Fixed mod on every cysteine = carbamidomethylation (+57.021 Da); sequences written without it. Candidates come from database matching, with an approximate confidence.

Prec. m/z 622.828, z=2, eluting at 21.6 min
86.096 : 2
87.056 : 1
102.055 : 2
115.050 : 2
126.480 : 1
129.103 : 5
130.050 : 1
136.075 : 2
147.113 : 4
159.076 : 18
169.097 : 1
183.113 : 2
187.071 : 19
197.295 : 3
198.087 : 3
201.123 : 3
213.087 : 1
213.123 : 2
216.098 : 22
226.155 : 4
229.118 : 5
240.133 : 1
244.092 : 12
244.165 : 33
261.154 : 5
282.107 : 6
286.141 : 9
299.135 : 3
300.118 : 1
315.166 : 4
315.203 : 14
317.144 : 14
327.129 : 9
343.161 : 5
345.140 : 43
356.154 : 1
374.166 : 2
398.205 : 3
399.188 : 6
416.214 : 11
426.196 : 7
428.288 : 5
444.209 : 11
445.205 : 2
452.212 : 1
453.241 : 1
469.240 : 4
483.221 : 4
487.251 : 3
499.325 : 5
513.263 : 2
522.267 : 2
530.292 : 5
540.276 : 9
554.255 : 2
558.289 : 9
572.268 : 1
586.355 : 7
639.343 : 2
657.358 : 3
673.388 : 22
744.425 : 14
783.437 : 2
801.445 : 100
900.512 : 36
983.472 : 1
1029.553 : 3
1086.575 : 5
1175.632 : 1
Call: SAGESPTLVDLR (fairly confident, 90%)
Modifications: none
Intensity explained: 30%
Bond coverage: 3 of 11
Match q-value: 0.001
Protein match: PPPDE domain-containing protein (SMACR_04939, A0A8S8ZGY1)
Residues: 235-246
Precursor neutral mass: 1243.641 Da
Explained peaks: 86.10 imm. L/I | 102.06 imm. E | 159.08 b2 | 198.09 b3-18 | 216.10 b3 | 286.14 internal-SPT | 317.14 a4 | 327.13 b4-18 | 345.14 b4 | 900.51 y8 | 1029.55 y9 | 1086.58 y10

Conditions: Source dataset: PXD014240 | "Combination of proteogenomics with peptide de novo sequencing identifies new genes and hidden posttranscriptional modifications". Species of origin: Sordaria macrospora. Experimental condition: strain: R19027 (wild type); genotype: wild type; genome: PRJNA391581; material: mycelium; time: 7 days; medium: BMM liquid medium; method: trypsin digestion, pH 8. The protease used was trypsin.